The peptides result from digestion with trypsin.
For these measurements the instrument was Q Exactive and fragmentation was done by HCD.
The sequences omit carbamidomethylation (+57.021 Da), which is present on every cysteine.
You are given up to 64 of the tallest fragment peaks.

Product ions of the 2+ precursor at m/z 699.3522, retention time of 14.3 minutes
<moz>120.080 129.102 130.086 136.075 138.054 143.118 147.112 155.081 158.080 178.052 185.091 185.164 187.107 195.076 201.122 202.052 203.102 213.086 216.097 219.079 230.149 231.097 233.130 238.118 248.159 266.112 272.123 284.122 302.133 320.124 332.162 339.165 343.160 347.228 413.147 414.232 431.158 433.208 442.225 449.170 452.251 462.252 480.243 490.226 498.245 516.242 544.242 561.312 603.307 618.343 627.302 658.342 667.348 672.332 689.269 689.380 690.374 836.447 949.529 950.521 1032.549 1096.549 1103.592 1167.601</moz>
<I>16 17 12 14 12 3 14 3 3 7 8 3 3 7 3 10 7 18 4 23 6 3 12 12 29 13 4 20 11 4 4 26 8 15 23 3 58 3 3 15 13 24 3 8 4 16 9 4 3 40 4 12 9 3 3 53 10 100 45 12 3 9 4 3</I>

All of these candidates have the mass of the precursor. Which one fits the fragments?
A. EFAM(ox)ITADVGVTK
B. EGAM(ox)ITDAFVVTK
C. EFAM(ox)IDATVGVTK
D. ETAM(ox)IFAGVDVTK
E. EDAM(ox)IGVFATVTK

D. b and y ions matched in the spectrum: 5 for A, 3 for B, 3 for C, 12 for D and 3 for E.

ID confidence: 99%
Assigned peaks:
imm(F) 120.080
y1-H2O 129.102
y1-NH3 130.086
y1 147.112
internal VT 201.122
a2 203.102
b2-H2O 213.086
internal AM(ox) 219.079
y2-H2O 230.149
b2 231.097
y2 248.159
internal GVD 272.123
b3-H2O 284.122
b3 302.133
internal TAM(ox) 320.124
internal AM(ox)I 332.162
internal AGVD 343.160
y3 347.228
b4-H2O 431.158
internal TAM(ox)I 433.208
b4 449.170
y4 462.252
b5-H2O 544.242
y6 618.343
precursor-CH4SO++ 667.348
y7 689.380
y8 836.447
y9 949.529
y11 1167.601